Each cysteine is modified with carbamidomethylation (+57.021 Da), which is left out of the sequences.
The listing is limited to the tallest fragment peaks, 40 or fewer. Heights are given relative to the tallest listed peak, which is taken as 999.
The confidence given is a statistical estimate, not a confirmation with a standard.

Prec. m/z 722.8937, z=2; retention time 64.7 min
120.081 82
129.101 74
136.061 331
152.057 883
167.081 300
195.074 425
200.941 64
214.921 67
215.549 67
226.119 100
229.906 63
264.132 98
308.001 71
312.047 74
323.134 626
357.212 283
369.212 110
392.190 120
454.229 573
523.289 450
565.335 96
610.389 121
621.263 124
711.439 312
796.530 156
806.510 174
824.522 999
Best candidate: KPTGLLTIPS(+79.97)PQI - fairly confident
Chemical formula: C63H110N15O21P
Calculated mass: 1443.7738 Da
Share of listed intensity explained: 40%
Organism: Homo sapiens
Stretches of unproven order: K1-L6, P9-S10, P11-I13
Matched peaks: 357.21 (y3), 369.21 (int. PTGL), 523.29 (y5-H3PO4), 610.39 (b6), 621.26 (y5), 711.44 (b7), 796.53 (a8), 806.51 (b8-H2O), 824.52 (b8)

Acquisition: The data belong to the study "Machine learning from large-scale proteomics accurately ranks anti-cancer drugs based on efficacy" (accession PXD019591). The sample was taken from Homo sapiens. Recorded for this sample: material: cancer cell line. The sample was digested using trypsin. The peptides were measured on Q Exactive Plus.